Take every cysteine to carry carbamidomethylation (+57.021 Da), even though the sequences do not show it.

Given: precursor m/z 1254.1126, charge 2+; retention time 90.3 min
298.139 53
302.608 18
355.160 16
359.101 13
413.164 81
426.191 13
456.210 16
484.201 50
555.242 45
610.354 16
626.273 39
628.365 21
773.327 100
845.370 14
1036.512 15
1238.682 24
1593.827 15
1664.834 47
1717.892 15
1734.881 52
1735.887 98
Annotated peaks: 773.33 [y_8+] | 628.37 [b_6+] | 1238.68 [b_12+] | 1734.88 [b_18+] | 610.35 [b_6-H2O+] | 1717.89 [b_18-NH3+] | 298.14 [internal PAE] | 355.16 [internal DAPA] | 413.16 [internal PAED] | 484.20 [internal PAEDA] | 555.24 [internal PAEDAA] | 1735.89 [b_18+ iso1]
Top hit: GKLSLEPVLDDAPAADAAPAEDAAAE [60%]

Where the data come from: Sample origin: Microbacterium sp. Digested with trypsin. Acquisition instrument: Q Exactive HF.